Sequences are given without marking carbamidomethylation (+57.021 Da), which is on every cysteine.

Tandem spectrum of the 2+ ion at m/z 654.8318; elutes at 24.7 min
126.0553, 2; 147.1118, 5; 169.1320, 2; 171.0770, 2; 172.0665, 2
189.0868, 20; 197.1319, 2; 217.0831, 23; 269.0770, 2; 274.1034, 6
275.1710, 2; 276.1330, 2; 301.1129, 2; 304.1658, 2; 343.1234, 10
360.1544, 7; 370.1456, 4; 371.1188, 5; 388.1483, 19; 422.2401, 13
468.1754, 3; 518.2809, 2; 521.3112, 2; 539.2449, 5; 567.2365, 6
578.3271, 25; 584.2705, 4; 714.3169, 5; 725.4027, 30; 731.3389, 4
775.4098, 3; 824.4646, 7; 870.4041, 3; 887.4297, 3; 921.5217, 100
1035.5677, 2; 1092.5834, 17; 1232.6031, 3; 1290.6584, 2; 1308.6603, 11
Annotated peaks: y1 +K 147.11; y2 +Q 275.17; y3 +F 422.24; y4 +V 521.31; y5 +G 578.33; y6 +F 725.40; y7 +V 824.46; y8 +P 921.52; y9 +N 1035.57; y9(2+) 518.28; y10 +G 1092.58; b2 +SE 217.08; b3 +G 274.10; b4 +N 388.15; b6 +PV 584.27; b7 +F 731.34; b9 +GV 887.43; b4-17 371.12; b5-17 468.18; b6-17 567.24; b7-17 714.32; b9-17 870.40; a2 189.09; a4 360.15; parent 1308.66; int(FQ) 276.13; int(EGN) 301.11; int(VFG) 304.17
Candidate peptides:
- SEGNPVFGVFQK - 99%
Molecular formula: C60H89N15O18; Precursor error: -1.5 ppm; Bonds covered: 10 of 11; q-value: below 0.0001; Measured neutral mass: 1307.649 Da; Order taken from the database: S1-E2

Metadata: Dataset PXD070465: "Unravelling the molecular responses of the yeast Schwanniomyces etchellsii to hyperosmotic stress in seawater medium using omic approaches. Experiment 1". Recorded for this sample: organism: Schwanniomyces etchellsii; strain: CECT 11406; material: yeast cells. The proteins were cleaved with trypsin. Mass spectrometer used: TripleTOF 6600+.